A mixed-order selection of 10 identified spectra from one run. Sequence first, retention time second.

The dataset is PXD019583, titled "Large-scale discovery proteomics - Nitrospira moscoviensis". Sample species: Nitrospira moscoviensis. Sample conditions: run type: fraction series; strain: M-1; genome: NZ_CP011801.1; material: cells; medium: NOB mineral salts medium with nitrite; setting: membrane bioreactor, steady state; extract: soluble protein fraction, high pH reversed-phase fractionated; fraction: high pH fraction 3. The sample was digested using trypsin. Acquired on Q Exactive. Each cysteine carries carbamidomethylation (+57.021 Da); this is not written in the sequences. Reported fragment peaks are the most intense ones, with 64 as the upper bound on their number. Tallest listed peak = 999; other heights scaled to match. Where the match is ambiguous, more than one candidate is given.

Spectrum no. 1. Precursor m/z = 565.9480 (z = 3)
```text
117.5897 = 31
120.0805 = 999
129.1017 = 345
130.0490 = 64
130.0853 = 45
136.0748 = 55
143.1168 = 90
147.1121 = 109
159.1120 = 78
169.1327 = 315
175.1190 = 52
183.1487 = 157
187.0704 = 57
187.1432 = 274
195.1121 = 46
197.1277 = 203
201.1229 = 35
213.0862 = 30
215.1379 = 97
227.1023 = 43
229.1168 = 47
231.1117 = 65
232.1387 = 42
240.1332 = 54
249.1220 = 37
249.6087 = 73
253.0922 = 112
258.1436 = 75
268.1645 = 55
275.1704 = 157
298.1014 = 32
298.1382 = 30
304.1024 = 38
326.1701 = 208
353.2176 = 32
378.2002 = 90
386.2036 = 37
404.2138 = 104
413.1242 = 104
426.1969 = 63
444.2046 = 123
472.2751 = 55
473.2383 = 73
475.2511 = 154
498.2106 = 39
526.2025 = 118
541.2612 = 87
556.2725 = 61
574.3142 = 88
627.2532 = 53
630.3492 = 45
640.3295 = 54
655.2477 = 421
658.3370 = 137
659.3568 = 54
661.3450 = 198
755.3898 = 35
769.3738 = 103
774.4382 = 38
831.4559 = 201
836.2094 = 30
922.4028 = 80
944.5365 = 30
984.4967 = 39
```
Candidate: HDCLEPLGLSVAEGAK
Confidence: very strong
Also possible: none found
Explained peaks: 147.1121 (y1) | 275.1704 (y3) | 404.2138 (y4) | 475.2511 (y5) | 574.3142 (y6) | 661.3450 (y7) | 774.4382 (y8) | 831.4559 (y9) | 944.5365 (y10) | 253.0922 (b2) | 413.1242 (b3) | 526.2025 (b4) | 655.2477 (b5) | 922.4028 (b8) | 129.1017 (y1-18) | 130.0853 (y1-17) | 201.1229 (y2-17) | 258.1436 (y3-17) | 386.2036 (y4-18) | 498.2106 (a4) | 627.2532 (a5) | 268.1645 (int. PLG)
RT: 56.8 min

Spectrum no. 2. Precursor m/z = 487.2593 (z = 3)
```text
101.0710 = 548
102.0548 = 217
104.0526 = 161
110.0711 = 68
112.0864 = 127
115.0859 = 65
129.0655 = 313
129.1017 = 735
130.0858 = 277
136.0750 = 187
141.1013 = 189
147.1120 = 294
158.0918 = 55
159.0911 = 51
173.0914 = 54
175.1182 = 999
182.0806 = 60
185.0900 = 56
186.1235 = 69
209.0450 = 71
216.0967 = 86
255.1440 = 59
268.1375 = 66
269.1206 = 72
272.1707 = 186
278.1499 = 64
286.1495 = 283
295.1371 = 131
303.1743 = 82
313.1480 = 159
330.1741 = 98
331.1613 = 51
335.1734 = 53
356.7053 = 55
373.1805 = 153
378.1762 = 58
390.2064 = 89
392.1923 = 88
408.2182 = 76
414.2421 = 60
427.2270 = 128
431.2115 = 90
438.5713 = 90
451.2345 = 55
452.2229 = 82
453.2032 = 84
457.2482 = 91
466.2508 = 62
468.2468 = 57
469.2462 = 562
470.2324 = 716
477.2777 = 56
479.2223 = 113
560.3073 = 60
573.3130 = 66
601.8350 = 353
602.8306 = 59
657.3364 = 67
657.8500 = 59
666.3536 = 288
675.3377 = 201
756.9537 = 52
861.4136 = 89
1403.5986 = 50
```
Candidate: GAEGKRPTALSGGMK
Confidence: very strong
Also possible: none found
Explained peaks: 147.1120 (y1) | 278.1499 (y2) | 335.1734 (y3) | 392.1923 (y4) | 479.2223 (y5) | 573.3130 (y11^2) | 601.8350 (y12^2) | 666.3536 (y13^2) | 129.0655 (b2) | 657.3364 (b14^2) | 129.1017 (y1-18) | 130.0858 (y1-17) | 657.8500 (y13-17^2) | 390.2064 (b8-18^2) | 101.0710 (a2) | 102.0548 (imm(E)) | 104.0526 (imm(M)) | 112.0864 (imm(R-17))
RT: 12.9 min

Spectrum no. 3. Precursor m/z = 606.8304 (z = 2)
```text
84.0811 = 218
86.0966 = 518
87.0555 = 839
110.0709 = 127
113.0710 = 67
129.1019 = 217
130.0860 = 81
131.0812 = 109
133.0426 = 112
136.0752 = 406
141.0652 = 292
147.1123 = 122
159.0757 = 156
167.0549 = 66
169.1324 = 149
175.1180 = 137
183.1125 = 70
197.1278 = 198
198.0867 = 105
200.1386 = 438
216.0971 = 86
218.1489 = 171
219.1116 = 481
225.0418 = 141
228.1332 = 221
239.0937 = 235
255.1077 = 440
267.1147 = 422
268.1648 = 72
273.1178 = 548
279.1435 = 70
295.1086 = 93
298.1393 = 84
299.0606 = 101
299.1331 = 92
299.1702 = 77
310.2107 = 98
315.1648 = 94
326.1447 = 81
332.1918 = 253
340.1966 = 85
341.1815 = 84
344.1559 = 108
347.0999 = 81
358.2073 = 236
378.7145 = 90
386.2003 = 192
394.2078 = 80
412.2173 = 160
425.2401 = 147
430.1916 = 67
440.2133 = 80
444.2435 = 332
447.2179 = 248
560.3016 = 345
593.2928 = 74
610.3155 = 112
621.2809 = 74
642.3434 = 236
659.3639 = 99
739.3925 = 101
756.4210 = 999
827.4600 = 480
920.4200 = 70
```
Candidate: GTNIAPVLDNAK
Confidence: very strong
Also possible: none found
Explained peaks: 147.1123 (y1) | 218.1489 (y2) | 332.1918 (y3) | 447.2179 (y4) | 560.3016 (y5) | 659.3639 (y6) | 756.4210 (y7) | 378.7145 (y7^2) | 827.4600 (y8) | 159.0757 (b2) | 273.1178 (b3) | 386.2003 (b4) | 129.1019 (y1-18) | 130.0860 (y1-17) | 200.1386 (y2-18) | 315.1648 (y3-17) | 430.1916 (y4-17) | 642.3434 (y6-17) | 739.3925 (y7-17) | 141.0652 (b2-18) | 255.1077 (b3-18) | 440.2133 (b5-17) | 131.0812 (a2) | 358.2073 (a4) | 169.1324 (int. PV-28) | 197.1278 (int. PV) | 198.0867 (int. TN-18) | 216.0971 (int. TN) | 228.1332 (int. NI) | 268.1648 (int. APV) | 299.1702 (int. NIA) | 310.2107 (int. PVL) | 425.2401 (int. PVLD) | 610.3155 (int. PVLDNA) | 84.0811 (imm(K-17)) | 86.0966 (imm(L/I)) | 87.0555 (imm(N))
RT: 36.5 min

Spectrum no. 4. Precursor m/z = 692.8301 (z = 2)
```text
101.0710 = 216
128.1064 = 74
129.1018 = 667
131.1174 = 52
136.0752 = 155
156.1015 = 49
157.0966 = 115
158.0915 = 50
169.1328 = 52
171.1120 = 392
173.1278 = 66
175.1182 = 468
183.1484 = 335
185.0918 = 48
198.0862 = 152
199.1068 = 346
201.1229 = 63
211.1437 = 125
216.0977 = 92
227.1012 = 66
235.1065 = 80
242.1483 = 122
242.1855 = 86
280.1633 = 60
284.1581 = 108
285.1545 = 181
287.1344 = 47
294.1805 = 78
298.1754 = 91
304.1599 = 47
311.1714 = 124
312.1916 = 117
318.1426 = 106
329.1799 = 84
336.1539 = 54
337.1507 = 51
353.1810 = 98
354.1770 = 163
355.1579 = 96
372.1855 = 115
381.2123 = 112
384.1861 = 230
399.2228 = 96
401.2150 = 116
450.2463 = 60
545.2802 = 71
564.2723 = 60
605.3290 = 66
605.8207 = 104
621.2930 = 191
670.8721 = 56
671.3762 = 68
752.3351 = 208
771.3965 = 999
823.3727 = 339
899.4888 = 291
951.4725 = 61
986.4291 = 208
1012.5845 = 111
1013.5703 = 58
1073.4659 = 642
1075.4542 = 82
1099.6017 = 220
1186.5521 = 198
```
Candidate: TPISYAMGYPER
Confidence: very strong
Also possible: none found
Explained peaks: 175.1182 (y1) | 304.1599 (y2) | 401.2150 (y3) | 564.2723 (y4) | 621.2930 (y5) | 752.3351 (y6) | 823.3727 (y7) | 986.4291 (y8) | 1073.4659 (y9) | 1186.5521 (y10) | 199.1068 (b2) | 312.1916 (b3) | 399.2228 (b4) | 158.0915 (y1-17) | 287.1344 (y2-17) | 384.1861 (y3-17) | 294.1805 (b3-18) | 381.2123 (b4-18) | 171.1120 (a2) | 173.1278 (int. IS-28) | 183.1484 (int. PI-28) | 201.1229 (int. IS) | 211.1437 (int. PI) | 227.1012 (int. PE) | 235.1065 (int. YA) | 280.1633 (int. PIS-18) | 298.1754 (int. PIS) | 318.1426 (int. GYP) | 136.0752 (imm(Y))
RT: 54.6 min

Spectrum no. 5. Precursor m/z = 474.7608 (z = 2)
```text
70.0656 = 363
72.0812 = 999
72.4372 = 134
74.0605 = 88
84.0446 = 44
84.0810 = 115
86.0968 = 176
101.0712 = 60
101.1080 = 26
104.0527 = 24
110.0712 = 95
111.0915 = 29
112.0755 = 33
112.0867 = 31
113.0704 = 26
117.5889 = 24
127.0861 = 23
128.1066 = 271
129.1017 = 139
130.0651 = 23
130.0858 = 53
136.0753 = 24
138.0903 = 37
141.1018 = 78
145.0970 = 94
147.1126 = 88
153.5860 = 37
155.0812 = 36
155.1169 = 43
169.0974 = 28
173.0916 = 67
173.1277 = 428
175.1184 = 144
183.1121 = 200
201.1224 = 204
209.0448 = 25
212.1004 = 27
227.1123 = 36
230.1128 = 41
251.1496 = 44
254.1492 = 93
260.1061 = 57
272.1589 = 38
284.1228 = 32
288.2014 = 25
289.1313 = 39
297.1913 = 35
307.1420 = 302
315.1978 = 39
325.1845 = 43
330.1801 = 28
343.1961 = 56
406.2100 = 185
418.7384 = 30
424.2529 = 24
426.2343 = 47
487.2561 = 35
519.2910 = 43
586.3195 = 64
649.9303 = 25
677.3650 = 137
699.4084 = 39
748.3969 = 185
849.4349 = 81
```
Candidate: VTAGTIVCK
Confidence: very strong
Also possible: none found
Explained peaks: 147.1126 (y1) | 307.1420 (y2) | 406.2100 (y3) | 519.2910 (y4) | 677.3650 (y6) | 748.3969 (y7) | 849.4349 (y8) | 201.1224 (b2) | 272.1589 (b3) | 129.1017 (y1-18) | 130.0858 (y1-17) | 289.1313 (y2-18) | 330.1801 (y6-18^2) | 183.1121 (b2-18) | 254.1492 (b3-18) | 173.1277 (a2) | 145.0970 (int. TA-28) | 155.0812 (int. TA-18) | 173.0916 (int. TA) | 212.1004 (int. TAG-18) | 230.1128 (int. TAG) | 260.1061 (int. VC) | 343.1961 (int. AGTI) | 72.0812 (imm(V)) | 74.0605 (imm(T)) | 84.0810 (imm(K-17)) | 86.0968 (imm(L/I)) | 101.1080 (imm(K))
RT: 20.0 min

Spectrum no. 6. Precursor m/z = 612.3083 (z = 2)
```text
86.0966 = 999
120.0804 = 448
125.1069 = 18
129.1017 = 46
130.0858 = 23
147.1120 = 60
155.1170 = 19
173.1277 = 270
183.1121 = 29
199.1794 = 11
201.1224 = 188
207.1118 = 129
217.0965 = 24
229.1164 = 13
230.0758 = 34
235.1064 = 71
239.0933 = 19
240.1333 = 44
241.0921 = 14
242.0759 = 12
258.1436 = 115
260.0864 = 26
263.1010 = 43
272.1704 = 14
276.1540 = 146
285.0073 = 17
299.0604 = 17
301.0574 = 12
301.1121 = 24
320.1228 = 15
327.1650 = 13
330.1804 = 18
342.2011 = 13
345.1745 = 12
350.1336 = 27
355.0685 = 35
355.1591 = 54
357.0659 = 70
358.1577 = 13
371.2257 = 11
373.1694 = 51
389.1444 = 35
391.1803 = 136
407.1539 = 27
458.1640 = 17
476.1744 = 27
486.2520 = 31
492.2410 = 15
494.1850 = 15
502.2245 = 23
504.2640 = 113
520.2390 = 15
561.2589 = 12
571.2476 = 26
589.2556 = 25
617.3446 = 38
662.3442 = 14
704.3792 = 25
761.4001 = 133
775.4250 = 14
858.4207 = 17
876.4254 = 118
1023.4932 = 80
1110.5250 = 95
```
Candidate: ISFDGSIIDEK
Confidence: very strong
Also possible: none found
Explained peaks: 147.1120 (y1) | 276.1540 (y2) | 391.1803 (y3) | 504.2640 (y4) | 617.3446 (y5) | 704.3792 (y6) | 761.4001 (y7) | 876.4254 (y8) | 1023.4932 (y9) | 1110.5250 (y10) | 201.1224 (b2) | 520.2390 (b5) | 129.1017 (y1-18) | 130.0858 (y1-17) | 258.1436 (y2-18) | 373.1694 (y3-18) | 486.2520 (y4-18) | 858.4207 (y8-18) | 183.1121 (b2-18) | 330.1804 (b3-18) | 502.2245 (b5-18) | 589.2556 (b6-18) | 173.1277 (a2) | 492.2410 (a5) | 207.1118 (int. SF-28) | 217.0965 (int. SF-18) | 229.1164 (int. ID) | 235.1064 (int. SF) | 242.0759 (int. DGS-18) | 260.0864 (int. DGS) | 263.1010 (int. FD) | 320.1228 (int. FDG) | 342.2011 (int. IID) | 350.1336 (int. SFD) | 358.1577 (int. IDE) | 371.2257 (int. GSII) | 407.1539 (int. SFDG) | 86.0966 (imm(L/I)) | 120.0804 (imm(F))
RT: 61.2 min

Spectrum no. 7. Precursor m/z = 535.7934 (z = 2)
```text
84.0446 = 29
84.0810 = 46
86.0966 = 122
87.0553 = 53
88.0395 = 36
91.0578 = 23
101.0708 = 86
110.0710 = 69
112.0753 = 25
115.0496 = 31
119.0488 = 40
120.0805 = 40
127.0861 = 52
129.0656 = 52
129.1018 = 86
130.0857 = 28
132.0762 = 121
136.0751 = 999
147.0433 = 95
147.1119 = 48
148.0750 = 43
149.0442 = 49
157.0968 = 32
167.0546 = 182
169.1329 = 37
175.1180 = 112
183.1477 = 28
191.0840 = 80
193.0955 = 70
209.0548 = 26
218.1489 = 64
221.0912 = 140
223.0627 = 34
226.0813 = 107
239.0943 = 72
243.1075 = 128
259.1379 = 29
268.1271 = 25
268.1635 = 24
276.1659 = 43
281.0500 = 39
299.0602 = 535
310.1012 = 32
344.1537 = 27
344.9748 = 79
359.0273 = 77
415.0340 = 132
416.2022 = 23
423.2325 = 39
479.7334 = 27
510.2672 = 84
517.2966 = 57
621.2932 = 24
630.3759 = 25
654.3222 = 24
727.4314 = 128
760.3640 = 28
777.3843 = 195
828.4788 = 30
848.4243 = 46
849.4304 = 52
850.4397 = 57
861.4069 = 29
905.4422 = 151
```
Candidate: NQTPLGLEAK
Confidence: very strong
Also possible: none found
Explained peaks: 147.1119 (y1) | 218.1489 (y2) | 517.2966 (y5) | 630.3759 (y6) | 727.4314 (y7) | 828.4788 (y8) | 243.1075 (b2) | 344.1537 (b3) | 129.1018 (y1-18) | 130.0857 (y1-17) | 226.0813 (b2-17) | 87.0553 (a1) | 84.0446 (imm(E-18)) | 84.0810 (imm(K-17)) | 86.0966 (imm(L/I)) | 101.0708 (imm(Q))
RT: 28.5 min

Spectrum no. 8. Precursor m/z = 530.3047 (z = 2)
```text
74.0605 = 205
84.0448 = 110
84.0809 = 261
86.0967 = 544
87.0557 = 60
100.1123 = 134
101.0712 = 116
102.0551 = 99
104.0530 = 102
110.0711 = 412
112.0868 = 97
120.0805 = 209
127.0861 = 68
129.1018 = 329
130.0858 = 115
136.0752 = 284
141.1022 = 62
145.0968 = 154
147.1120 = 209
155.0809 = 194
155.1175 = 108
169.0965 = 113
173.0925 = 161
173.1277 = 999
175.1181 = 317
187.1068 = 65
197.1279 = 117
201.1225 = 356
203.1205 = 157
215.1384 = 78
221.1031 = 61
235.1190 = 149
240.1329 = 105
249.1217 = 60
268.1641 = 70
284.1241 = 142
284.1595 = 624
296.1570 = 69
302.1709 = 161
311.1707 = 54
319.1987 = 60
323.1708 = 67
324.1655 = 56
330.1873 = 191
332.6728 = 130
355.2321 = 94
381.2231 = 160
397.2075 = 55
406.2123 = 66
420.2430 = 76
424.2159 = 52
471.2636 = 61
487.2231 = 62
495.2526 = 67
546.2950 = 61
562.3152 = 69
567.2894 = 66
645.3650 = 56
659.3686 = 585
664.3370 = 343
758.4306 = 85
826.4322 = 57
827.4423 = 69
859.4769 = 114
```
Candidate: SLTVPAATTAK
Confidence: very strong
Also possible: none found
Explained peaks: 147.1120 (y1) | 319.1987 (y3) | 420.2430 (y4) | 562.3152 (y6) | 659.3686 (y7) | 330.1873 (y7^2) | 758.4306 (y8) | 859.4769 (y9) | 201.1225 (b2) | 302.1709 (b3) | 129.1018 (y1-18) | 130.0858 (y1-17) | 284.1595 (b3-18) | 173.1277 (a2) | 141.1022 (int. PA-28) | 145.0968 (int. AT-28) | 155.0809 (int. AT-18) | 169.0965 (int. PA) | 173.0925 (int. AT) | 197.1279 (int. VP) | 215.1384 (int. LT) | 240.1329 (int. PAA) | 268.1641 (int. VPA) | 74.0605 (imm(T)) | 84.0809 (imm(K-17)) | 86.0967 (imm(L/I))
RT: 27.6 min

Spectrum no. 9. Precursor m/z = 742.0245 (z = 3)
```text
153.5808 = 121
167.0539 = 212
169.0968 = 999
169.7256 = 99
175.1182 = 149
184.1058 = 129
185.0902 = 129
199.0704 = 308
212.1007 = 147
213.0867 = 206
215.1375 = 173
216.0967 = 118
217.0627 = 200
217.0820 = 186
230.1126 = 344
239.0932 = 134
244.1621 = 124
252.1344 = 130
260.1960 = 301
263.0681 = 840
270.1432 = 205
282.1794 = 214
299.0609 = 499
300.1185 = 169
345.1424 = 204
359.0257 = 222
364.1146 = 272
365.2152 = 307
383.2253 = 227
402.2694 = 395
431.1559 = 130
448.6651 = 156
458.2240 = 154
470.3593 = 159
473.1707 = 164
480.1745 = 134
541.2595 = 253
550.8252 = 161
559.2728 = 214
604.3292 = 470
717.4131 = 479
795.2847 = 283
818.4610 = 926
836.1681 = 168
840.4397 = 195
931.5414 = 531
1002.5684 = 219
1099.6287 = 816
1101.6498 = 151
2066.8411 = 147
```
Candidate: M(+15.99)DTTNTDTQTPAITLSDAALK
Confidence: very strong
Also possible: none found
Explained peaks: 260.1960 (y2) | 402.2694 (y4) | 604.3292 (y6) | 717.4131 (y7) | 818.4610 (y8) | 931.5414 (y9) | 1002.5684 (y10) | 1099.6287 (y11) | 263.0681 (b2) | 364.1146 (b3) | 795.2847 (b7) | 199.0704 (b2-64) | 300.1185 (b3-64) | 169.0968 (int. PA) | 212.1007 (int. TQ-18) | 215.1375 (int. IT) | 216.0967 (int. TN) | 217.0820 (int. DT) | 230.1126 (int. TQ) | 252.1344 (int. TPA-18) | 270.1432 (int. TPA) | 282.1794 (int. PAI) | 383.2253 (int. TPAI)
RT: 65.2 min

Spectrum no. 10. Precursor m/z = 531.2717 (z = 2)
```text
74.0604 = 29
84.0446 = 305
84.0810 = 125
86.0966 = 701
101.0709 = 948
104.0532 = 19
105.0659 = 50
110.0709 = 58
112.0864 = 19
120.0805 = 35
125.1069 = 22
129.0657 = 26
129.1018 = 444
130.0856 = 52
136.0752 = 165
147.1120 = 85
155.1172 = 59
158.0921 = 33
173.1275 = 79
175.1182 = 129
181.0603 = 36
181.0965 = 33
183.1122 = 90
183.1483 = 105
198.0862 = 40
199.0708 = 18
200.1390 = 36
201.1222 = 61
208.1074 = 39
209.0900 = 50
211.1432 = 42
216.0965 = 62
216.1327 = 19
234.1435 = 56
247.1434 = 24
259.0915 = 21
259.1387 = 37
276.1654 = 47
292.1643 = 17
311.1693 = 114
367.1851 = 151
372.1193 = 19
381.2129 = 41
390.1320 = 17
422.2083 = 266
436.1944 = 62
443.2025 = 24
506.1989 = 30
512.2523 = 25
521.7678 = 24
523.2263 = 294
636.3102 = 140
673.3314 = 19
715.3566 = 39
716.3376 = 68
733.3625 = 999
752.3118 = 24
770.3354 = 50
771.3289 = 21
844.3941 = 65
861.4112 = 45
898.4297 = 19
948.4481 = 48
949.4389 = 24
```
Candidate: LSQPISCTR
Confidence: very strong
Also possible: none found
Explained peaks: 175.1182 (y1) | 276.1654 (y2) | 436.1944 (y3) | 523.2263 (y4) | 636.3102 (y5) | 733.3625 (y6) | 367.1851 (y6^2) | 948.4481 (y8) | 201.1222 (b2) | 158.0921 (y1-17) | 259.1387 (y2-17) | 506.1989 (y4-17) | 715.3566 (y6-18) | 716.3376 (y6-17) | 844.3941 (y7-17) | 422.2083 (y7-18^2) | 183.1122 (b2-18) | 311.1693 (b3-18) | 173.1275 (a2) | 183.1483 (int. PI-28) | 198.0862 (int. SQ-18) | 211.1432 (int. PI) | 216.0965 (int. SQ) | 74.0604 (imm(T)) | 84.0446 (imm(Q-17)) | 86.0966 (imm(L/I)) | 101.0709 (imm(Q)) | 112.0864 (imm(R-17))
RT: 21.0 min